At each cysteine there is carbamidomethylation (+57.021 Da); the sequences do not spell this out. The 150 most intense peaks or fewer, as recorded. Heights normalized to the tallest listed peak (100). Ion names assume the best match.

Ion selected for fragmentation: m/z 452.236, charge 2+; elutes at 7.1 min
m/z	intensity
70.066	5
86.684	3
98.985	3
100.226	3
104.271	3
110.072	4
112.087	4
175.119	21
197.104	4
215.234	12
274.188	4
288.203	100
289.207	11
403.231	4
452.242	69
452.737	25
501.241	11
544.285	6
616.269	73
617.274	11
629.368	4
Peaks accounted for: 112.087 is Imm-R-NH3, 175.119 is y1, 197.104 is b2-NH3, 288.203 is y2, 289.207 is y2 isotope, 403.231 is y3, 501.241 is b5, 616.269 is b6, 617.274 is b6 isotope
Peptide matches:
1) GRTADDIR	good, 90%
Modified residues: none | Intensity explained: 63% | Cleavages seen: 3 of 7 | Protein: Pyridoxamine 5'-phosphate oxidase N-terminal domain-containing protein (FRAAL4255, Q0RHX6) | Species: Frankia alni

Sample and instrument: The sample comes from Frankia alni ACN14a. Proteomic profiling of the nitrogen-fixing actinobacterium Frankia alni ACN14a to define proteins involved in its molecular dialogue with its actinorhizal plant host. Sample details: strain: ACN14a. enzyme=trypsin. Instrument of acquisition: Q Exactive.